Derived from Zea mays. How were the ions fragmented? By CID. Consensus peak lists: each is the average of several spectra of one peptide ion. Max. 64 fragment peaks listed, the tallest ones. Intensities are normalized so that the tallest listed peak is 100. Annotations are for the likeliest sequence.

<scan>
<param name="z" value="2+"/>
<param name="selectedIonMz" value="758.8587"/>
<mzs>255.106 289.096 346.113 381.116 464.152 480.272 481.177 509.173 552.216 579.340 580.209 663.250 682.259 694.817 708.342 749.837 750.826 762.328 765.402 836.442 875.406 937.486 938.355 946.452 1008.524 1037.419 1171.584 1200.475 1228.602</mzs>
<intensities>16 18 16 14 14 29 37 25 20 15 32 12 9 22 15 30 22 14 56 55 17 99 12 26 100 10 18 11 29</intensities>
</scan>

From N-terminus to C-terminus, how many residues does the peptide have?
15 residues in total.

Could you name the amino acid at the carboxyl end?
Lysine (K).

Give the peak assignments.
  289.096 b3
  346.113 b4
  381.116 internal C(cam)GY
  480.272 y4
  481.177 a5
  509.173 b5
  552.216 a6
  579.340 y5
  580.209 b6
  663.250 b7-H2O
  694.817 y13++
  749.837 p-H2O++
  765.402 y7
  836.442 y8
  937.486 y9
  938.355 b10
  1008.524 y10
  1037.419 b11
  1171.584 y11
  1200.475 b12
  1228.602 y12

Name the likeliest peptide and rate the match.
AGC(cam)GYATAGEVYLGK
Confidence: high, 99%
Could also be: none